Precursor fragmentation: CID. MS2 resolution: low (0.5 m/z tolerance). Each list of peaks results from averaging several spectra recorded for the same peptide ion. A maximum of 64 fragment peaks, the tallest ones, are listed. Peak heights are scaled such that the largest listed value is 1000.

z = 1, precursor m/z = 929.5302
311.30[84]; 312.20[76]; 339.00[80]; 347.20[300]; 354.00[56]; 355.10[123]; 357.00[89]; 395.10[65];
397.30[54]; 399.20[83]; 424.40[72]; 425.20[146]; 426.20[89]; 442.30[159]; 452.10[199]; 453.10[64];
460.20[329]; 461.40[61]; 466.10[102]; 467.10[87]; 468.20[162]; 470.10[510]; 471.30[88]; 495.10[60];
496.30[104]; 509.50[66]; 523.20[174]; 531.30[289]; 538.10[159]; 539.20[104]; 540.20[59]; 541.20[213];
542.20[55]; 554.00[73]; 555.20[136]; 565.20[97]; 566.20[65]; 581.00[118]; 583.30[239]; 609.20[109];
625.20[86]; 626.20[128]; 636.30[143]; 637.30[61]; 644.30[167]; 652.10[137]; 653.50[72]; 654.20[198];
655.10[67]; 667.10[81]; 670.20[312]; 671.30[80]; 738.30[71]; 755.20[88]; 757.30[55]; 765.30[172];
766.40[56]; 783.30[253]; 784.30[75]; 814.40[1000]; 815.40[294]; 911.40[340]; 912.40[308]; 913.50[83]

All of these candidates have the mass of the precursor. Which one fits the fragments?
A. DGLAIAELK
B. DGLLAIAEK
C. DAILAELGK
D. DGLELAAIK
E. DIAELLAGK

DGLLAIAEK, labeled B. Ion matches (b and y): 9 for A, 11 for B, 2 for C, 5 for D and 4 for E.

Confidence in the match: firm, 99%
Matched peaks: 347.20 = y3 | 399.20 = b4 | 452.10 = b5-18 | 453.10 = b5-18 M+1 | 460.20 = y4 | 461.40 = y4 M+1 | 470.10 = b5 | 471.30 = b5 M+1 | 531.30 = y5 | 565.20 = b6-18 | 583.30 = b6 | 626.20 = a7 or y6-18 | 636.30 = b7-18 | 637.30 = b7-18 M+1 | 644.30 = y6 | 654.20 = b7 | 655.10 = b7 M+1 | 765.30 = b8-18 | 766.40 = b8-18 M+1 | 783.30 = b8 | 784.30 = b8 M+1 | 814.40 = y8 | 815.40 = y8 M+1 | 911.40 = precursor-18